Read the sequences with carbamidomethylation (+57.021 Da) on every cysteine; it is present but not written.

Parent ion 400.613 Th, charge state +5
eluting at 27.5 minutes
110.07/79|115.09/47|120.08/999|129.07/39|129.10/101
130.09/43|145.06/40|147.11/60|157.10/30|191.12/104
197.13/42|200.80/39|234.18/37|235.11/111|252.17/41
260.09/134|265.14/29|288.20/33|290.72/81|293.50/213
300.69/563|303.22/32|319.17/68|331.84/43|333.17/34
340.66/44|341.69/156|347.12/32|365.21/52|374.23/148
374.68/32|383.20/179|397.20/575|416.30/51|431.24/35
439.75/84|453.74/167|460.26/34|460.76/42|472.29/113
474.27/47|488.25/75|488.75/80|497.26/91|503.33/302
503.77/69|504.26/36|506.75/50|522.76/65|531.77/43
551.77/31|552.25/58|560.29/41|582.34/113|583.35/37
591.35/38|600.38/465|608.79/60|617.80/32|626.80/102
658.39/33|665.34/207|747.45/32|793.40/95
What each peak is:
147.11 y1 +K
303.22 y2 +R
416.30 y3 +L
503.33 y4 +S
252.17 y4++
600.38 y5 +P
300.69 y5++
200.80 y5+++
747.45 y6 +F
374.23 y6++
460.26 y8++ +GD
503.77 y9++ +S
665.34 b5
333.17 b5++
793.40 b6 +Q
397.20 b6++
265.14 b6+++
453.74 b7++ +I
497.26 b8++ +S
331.84 b8+++
626.80 b11++ +SGD
129.10 y1-H2O
130.09 y1-NH3
583.35 y5-NH3
191.12 b3-H2O++
488.25 b8-H2O++
488.75 b8-NH3++
531.77 b9-H2O++
560.29 b10-H2O++
617.80 b11-H2O++
145.06 int(SG)
260.09 int(SGD)
347.12 int(SSGD)
552.25 int(EREH)
110.07 imm. H
120.08 imm. F
ID: IEREHQISSGDFPSLRK [confident, 99%]
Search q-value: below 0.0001; From protein: EH domain-containing protein 1 (Ehd1, Q9WVK4); Protein positions: 342-358; Organism: Mus musculus

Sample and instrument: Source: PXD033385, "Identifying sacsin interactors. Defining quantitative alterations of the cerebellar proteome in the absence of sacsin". Species listed for the study: Homo sapiens and Mus musculus. The protease here was trypsin. Acquired with HCD fragmentation.